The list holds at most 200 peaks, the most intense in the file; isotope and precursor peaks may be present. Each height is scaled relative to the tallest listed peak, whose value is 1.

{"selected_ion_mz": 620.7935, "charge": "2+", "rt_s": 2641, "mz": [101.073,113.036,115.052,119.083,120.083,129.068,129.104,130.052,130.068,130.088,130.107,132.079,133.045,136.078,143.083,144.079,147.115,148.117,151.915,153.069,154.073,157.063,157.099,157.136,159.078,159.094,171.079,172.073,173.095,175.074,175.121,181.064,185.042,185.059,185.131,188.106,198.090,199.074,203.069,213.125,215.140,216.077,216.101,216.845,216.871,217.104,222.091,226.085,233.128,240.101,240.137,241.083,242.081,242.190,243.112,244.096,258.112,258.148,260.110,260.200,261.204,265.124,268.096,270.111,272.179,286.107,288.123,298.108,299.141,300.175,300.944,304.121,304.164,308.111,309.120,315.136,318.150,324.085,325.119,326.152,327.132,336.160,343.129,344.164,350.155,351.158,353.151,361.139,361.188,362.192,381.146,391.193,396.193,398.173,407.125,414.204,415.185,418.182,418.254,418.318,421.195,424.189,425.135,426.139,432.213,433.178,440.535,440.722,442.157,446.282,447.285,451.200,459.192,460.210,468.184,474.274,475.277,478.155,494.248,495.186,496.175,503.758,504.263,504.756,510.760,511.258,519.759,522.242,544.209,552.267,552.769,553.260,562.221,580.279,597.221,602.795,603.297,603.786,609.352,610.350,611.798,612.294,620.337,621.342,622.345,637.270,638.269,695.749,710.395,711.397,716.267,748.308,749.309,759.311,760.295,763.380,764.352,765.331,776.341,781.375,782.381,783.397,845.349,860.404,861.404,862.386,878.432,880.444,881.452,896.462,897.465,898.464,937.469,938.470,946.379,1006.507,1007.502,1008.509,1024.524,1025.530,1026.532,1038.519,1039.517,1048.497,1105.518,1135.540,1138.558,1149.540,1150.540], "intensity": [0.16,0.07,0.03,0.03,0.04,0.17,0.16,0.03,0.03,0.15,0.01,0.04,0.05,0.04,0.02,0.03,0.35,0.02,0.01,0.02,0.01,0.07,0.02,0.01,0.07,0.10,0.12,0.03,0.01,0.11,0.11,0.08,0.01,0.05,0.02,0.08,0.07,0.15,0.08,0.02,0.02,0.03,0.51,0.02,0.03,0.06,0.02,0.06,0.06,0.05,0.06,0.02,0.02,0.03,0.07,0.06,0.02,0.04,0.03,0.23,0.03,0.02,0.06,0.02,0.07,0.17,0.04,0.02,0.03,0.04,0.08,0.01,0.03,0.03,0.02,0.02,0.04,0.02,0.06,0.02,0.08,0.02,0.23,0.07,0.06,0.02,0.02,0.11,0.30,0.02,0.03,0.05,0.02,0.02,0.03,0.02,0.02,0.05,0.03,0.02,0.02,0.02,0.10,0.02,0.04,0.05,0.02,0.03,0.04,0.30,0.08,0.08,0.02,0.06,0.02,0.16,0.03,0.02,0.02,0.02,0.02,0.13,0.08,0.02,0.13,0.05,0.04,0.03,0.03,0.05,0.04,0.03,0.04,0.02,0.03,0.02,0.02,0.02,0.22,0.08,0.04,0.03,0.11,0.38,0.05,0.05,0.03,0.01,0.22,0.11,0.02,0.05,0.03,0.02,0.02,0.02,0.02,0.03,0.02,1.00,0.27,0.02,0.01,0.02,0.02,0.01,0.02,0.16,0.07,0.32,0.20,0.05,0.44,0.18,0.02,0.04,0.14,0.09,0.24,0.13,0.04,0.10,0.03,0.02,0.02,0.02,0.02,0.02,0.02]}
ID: DSTGVC[Carbamidomethyl]FIGER
Confidence in the match: 0.99
Runners-up: none close
Monoisotopic mass: 1239.5554 Da; Error: +13.7 ppm; Share of listed intensity explained: 33%; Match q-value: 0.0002; Measured neutral mass: 1239.572 Da; Order not shown by the fragments: D1-S2, C6-F7
Peak assignments: 120.08 -> Imm-F, 133.05 -> Imm-C(cam), 175.07 -> a2, 175.12 -> y1, 185.06 -> b2-H2O, 203.07 -> b2, 240.14 -> TGV-H2O internal, 258.15 -> TGV internal, 286.11 -> b3-H2O, 304.12 -> b3, 304.16 -> y2, 343.13 -> b4-H2O, 344.16 -> y3-NH3, 361.14 -> b4, 361.19 -> y3, 362.19 -> y3 isotope, 391.19 -> y6 2+, 418.18 -> TGVC[Carbamidomethyl] internal, 421.20 -> C[Carbamidomethyl]FI internal, 432.21 -> y7-NH3 2+, 440.72 -> y7 2+, 460.21 -> b5, 474.27 -> y4, 475.28 -> y4 isotope, 510.76 -> y9-H2O 2+, 511.26 -> y9-H2O 2+ isotope, 519.76 -> y9 2+, 764.35 -> y6-NH3, 781.38 -> y6, 782.38 -> y6 isotope, 862.39 -> b8-H2O, 880.44 -> y7, 881.45 -> y7 isotope, 937.47 -> y8, 938.47 -> y8 isotope, 1038.52 -> y9, 1039.52 -> y9 isotope
Likely also present: TNQDATYWIK (2+, m/z 620.31): 147.12 -> y1, 216.10 -> b2, 260.20 -> y2, 446.28 -> y3, 459.19 -> b4, 710.40 -> y5, 896.46 -> y7, 1024.52 -> y8

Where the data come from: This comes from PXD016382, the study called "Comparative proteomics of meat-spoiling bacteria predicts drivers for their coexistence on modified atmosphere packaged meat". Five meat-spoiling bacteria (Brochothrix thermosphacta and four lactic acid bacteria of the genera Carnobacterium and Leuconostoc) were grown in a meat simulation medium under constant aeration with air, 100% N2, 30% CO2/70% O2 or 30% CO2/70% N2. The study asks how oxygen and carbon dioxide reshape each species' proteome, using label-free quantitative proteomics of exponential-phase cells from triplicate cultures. Sample details: material: bacterial cells; medium: meat simulation medium; time: exponential growth phase. The digest was prepared with trypsin. The mass spectrometer used was Q Exactive HF-X, with HCD as the fragmentation method.